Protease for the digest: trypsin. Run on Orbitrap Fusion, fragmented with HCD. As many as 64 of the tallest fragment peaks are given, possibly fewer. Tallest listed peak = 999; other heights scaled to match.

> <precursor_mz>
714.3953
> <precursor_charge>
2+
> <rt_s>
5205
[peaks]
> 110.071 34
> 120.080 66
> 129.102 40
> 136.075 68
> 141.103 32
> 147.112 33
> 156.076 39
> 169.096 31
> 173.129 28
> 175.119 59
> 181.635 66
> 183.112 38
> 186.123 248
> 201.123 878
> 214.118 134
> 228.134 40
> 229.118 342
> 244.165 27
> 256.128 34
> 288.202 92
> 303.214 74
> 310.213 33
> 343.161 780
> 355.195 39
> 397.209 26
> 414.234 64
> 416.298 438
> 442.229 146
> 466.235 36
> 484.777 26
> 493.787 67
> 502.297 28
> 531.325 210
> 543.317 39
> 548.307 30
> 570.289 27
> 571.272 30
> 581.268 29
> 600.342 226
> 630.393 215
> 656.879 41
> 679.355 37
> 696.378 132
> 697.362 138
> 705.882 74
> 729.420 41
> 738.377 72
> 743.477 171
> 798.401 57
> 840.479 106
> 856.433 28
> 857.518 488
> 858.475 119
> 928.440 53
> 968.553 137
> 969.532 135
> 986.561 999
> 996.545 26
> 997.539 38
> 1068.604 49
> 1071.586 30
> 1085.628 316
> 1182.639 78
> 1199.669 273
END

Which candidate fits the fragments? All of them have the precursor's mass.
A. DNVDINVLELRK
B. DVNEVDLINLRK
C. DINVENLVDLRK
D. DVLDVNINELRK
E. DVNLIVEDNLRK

Answer C: DINVENLVDLRK. Matched b and y ions stand at 4 for A, 4 for B, 19 for C, 4 for D and 7 for E.

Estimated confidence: very high, 99%
Identified fragments:
y1-H2O 129.102
y1 147.112
int NV-CO 186.123
a2 201.123
int NV 214.118
int IN 228.134
b2 229.118
y2 303.214
b3 343.161
a4 414.234
y3 416.298
b4 442.229
y8-H2O²⁺ 484.777
y8²⁺ 493.787
y4 531.325
y9²⁺ 543.317
b5 571.272
y10²⁺ 600.342
y5 630.393
y11²⁺ 656.879
p-NH3²⁺ 705.882
y6 743.477
b7 798.401
y7 857.518
y8-H2O 968.553
y8-NH3 969.532
y8 986.561
y9-NH3 1068.604
y9 1085.628
y10-NH3 1182.639
y10 1199.669